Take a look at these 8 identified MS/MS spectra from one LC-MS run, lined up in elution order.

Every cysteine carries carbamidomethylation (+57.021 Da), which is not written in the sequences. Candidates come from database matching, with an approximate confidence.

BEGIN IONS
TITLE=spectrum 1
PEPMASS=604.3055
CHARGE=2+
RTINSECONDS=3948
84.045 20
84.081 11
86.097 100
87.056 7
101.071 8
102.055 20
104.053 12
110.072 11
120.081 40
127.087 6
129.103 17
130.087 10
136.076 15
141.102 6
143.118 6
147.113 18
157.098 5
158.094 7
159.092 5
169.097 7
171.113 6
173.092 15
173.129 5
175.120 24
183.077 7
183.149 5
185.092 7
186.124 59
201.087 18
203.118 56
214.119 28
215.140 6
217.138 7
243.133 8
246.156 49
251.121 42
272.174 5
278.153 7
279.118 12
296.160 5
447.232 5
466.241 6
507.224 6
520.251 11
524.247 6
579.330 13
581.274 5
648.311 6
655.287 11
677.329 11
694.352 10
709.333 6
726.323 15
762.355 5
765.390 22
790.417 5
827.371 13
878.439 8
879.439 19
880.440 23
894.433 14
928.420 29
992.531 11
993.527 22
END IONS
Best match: EALEADLYQR
Confidence: strong
Competing matches: none found
Peak assignments:
mz,ion
86.097,immonium L/I
175.120,y1
765.390,y6
84.045,immonium E-H2O
102.055,a1
201.087,b2
173.092,a2
136.076,immonium Y
894.433,y7
579.330,y4
677.329,y5-NH3
694.352,y5
101.071,immonium Q
183.077,b2-H2O
158.094,y1-NH3
466.241,y3
296.160,b3-H2O
Further peaks fit a co-eluting peptide: FMTTAMYDAR [z=2] - y2 246.156, b2 279.118, y4 524.247, y5 655.287, y6 726.323, y7 827.371, y8 928.420

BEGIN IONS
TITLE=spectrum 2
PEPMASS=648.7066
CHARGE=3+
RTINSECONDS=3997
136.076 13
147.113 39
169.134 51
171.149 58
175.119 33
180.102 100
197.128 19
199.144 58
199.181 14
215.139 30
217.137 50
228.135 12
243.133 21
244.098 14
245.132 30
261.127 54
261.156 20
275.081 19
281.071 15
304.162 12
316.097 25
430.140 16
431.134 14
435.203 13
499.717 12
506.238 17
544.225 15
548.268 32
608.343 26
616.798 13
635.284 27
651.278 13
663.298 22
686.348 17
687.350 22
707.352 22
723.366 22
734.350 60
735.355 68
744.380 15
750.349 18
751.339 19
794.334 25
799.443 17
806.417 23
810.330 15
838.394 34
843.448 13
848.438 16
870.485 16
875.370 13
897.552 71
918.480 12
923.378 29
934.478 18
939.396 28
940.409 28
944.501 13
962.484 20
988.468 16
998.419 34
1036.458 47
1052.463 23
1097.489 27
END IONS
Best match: AAGHQELVQIPSRPLLSK
Confidence: strong
Competing matches: none found
Peak assignments:
mz,ion
897.552,y8
147.113,y1
806.417,b8
707.352,b7
934.478,b9
799.443,b15++

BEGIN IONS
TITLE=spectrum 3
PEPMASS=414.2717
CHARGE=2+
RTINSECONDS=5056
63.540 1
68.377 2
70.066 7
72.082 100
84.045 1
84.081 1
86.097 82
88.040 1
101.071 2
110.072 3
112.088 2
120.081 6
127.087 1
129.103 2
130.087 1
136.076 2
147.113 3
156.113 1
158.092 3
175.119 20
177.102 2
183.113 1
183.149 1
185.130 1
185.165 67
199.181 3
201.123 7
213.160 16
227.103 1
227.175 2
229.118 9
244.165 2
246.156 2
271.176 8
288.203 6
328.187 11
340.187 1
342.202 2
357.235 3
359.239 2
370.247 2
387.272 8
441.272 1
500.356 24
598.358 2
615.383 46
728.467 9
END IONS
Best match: VLDLVLR
Confidence: very strong
Competing matches: none found
Peak assignments:
mz,ion
72.082,immonium V
86.097,immonium L/I
185.165,a2
615.383,y5
500.356,y4
175.119,y1
213.160,b2
328.187,b3
229.118,internal LD
728.467,y6
271.176,y2-NH3
387.272,y3
201.123,internal LD-CO
288.203,y2
158.092,y1-NH3
342.202,internal LDL
370.247,y3-NH3
112.088,immonium R-NH3
598.358,y5-NH3
88.040,immonium D
441.272,b4

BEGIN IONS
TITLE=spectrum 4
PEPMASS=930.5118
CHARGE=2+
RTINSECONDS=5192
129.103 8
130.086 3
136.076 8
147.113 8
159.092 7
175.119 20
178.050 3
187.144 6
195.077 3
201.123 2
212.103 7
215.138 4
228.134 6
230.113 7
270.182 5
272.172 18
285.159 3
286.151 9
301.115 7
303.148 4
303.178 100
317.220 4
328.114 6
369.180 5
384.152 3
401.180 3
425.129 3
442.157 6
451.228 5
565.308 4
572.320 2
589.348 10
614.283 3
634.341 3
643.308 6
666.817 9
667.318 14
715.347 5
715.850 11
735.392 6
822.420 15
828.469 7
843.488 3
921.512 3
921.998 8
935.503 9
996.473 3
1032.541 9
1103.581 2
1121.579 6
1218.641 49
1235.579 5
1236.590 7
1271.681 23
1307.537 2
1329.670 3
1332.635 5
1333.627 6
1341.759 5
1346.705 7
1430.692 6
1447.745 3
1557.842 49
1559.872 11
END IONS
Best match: VGLYRPAAPGFLVTDQR
Confidence: very strong
Competing matches: none found
Peak assignments:
mz,ion
303.178,y2
1557.842,b15
1271.681,y12
175.119,y1
589.348,b5
935.503,y8
1032.541,y9
286.151,y2-NH3
136.076,immonium Y
129.103,a2
921.998,parent-NH3++
828.469,b8
1341.759,b13
270.182,b3
565.308,b11++
401.180,y3-NH3
921.512,parent-H2O++
1103.581,y10
201.123,internal VT
572.320,b5-NH3

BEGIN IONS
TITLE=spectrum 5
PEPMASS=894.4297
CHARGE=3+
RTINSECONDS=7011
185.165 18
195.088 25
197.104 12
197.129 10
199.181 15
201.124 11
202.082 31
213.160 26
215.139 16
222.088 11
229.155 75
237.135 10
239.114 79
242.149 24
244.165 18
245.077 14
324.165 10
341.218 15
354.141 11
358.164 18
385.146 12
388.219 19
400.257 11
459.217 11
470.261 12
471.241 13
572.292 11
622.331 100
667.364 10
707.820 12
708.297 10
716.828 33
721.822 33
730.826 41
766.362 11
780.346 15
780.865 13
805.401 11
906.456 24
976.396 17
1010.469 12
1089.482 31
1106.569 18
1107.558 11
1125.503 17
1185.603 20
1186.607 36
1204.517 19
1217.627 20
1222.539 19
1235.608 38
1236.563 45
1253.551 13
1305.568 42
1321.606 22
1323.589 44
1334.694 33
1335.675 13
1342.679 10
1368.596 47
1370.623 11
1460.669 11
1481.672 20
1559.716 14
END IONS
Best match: NSNSLLTLDELIDQDDCIPHSGPK
Confidence: strong
Competing matches: none found
Peak assignments:
mz,ion
622.331,y6
1368.596,y12
202.082,b2
1481.672,y13
388.219,y4
358.164,internal LDE
244.165,y2
1125.503,y10
1253.551,y11
470.261,internal LIDQ
1010.469,y9
385.146,b4-H2O

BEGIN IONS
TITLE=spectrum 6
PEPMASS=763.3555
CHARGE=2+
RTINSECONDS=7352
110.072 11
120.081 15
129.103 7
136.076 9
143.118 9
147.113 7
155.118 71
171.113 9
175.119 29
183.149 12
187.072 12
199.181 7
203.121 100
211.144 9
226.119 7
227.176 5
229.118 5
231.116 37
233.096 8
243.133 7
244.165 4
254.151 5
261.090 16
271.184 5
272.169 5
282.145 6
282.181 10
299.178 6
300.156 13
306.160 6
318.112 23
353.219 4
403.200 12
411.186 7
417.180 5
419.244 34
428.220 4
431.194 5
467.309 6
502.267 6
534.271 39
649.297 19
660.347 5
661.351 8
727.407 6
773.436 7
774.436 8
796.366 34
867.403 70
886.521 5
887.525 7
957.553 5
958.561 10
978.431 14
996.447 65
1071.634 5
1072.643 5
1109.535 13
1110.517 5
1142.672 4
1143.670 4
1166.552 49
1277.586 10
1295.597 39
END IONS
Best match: VMEGLEAFDDLMR
Confidence: very strong
Competing matches: none found
Peak assignments:
mz,ion
203.121,a2
867.403,y7
996.447,y8
1166.552,y10
534.271,y4
1295.597,y11
231.116,b2
419.244,y3
796.366,y6
175.119,y1
318.112,internal MEG
649.297,y5
261.090,internal ME
120.081,immonium F
978.431,y8-H2O
1109.535,y9
300.156,internal EGL
187.072,internal EG
1277.586,y11-H2O
143.118,internal GL-CO
171.113,internal GL
233.096,internal ME-CO
243.133,internal LE
282.145,internal EGL-H2O
306.160,y2
431.194,internal MEGL
417.180,b4
229.118,internal DL

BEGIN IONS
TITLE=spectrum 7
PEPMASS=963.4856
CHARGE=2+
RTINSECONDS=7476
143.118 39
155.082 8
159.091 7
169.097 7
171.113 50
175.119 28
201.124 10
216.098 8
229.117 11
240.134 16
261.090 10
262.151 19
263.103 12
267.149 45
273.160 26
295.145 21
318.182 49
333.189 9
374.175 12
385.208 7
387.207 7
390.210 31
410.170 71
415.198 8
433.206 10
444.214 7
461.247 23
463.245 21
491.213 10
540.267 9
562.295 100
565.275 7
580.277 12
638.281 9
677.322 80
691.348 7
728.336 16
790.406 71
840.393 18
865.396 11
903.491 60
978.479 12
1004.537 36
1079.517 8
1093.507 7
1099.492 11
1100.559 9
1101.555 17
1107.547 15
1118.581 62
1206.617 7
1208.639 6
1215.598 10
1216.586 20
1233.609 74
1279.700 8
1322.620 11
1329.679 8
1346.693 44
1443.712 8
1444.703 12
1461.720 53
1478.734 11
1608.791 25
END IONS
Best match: AVFFDLDNTLIDTAGASR
Confidence: very strong
Competing matches: none found
Peak assignments:
mz,ion
562.295,y6
677.322,y7
1233.609,y12
790.406,y8
410.170,internal FFD
1118.581,y11
903.491,y9
1461.720,y14
171.113,b2
318.182,b3
267.149,internal FF-CO
1346.693,y13
143.118,a2
1004.537,y10
390.210,y4
175.119,y1
1608.791,y15
461.247,y5
295.145,internal FF
1216.586,y12-NH3
262.151,y2
1101.555,y11-NH3
1444.703,y14-NH3
263.103,internal FD
580.277,b5
229.117,internal DL
491.213,internal FDLD
201.124,internal DL-CO
1215.598,y12-H2O
333.189,y3
1443.712,y14-H2O
216.098,internal NT

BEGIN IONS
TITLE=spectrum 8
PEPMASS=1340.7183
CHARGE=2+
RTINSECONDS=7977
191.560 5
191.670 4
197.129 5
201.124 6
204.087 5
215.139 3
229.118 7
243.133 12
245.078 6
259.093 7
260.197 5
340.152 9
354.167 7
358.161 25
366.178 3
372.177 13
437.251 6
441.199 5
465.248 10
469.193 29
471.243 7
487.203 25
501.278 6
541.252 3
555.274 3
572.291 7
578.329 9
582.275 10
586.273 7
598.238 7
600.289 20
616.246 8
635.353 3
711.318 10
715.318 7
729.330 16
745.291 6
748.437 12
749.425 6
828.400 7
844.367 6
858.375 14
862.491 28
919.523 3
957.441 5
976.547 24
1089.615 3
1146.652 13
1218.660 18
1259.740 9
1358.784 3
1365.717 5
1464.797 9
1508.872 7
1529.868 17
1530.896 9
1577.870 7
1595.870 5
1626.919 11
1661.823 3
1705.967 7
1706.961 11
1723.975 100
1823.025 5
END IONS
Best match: ELEDLEEVPPGNVLGIGGLQDFVLK
Confidence: strong
Competing matches: none found
Peak assignments:
mz,ion
1723.975,y17
469.193,b4-H2O
862.491,y7
487.203,b4
358.161,internal LED
976.547,y9
600.289,b5
1529.868,y15
729.330,b6
858.375,b7
372.177,b3
1146.652,y11
243.133,b2
1626.919,y16
1706.961,y17-NH3
582.275,b5-H2O
711.318,b6-H2O
465.248,internal PPGNV
340.152,internal LED-H2O
1259.740,y12
578.329,internal PPGNVL
229.118,internal DL
1705.967,y17-H2O
259.093,internal EE
572.291,a5
471.243,internal LEDL
354.167,b3-H2O
245.078,internal ED
201.124,internal DL-CO
749.425,y6
1823.025,y18
260.197,y2
197.129,internal VP
957.441,b8
215.139,a2
366.178,internal PPGN
919.523,y8

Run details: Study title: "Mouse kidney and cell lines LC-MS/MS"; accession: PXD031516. The sample comes from Mus musculus. For digestion, trypsin was used. Fragment ions were generated by HCD.